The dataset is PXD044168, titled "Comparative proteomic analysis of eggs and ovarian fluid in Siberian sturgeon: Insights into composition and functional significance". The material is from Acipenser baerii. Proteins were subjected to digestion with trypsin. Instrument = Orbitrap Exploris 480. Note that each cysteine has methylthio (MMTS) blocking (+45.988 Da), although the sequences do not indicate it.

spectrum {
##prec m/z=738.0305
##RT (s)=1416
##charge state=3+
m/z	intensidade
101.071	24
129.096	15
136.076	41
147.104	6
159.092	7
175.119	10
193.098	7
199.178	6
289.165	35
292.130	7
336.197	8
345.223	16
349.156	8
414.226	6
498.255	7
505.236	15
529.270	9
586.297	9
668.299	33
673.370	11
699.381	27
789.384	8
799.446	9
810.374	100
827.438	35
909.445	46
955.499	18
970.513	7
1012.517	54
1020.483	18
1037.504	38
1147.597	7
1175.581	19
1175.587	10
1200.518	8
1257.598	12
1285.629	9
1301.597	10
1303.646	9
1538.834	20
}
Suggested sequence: AVRSDGLQQGYQVAAYTDNR (0.99)
Mods: none | Elemental formula: C93H146N30O33 | Calculated monoisotopic mass: 2211.0669 Da | Precursor error: +1.3 ppm | Measured neutral mass: 2211.070 Da
Assignments:
immonium Q 101.07
immonium Y 136.08
y1 175.12
y2 289.17
internal-YQ 292.13
b8²⁺ 414.23
b10-NH3²⁺ 498.26
y4 505.24
b5 529.27
b6 586.30
y5 668.30
b7 699.38
a8 799.45
y7 810.37
b8 827.44
y8 909.45
b9 955.50
b10 1012.52
y9-NH3 1020.48
y9 1037.50
b11 1175.58
y11 1257.60
b12-H2O 1285.63
b12 1303.65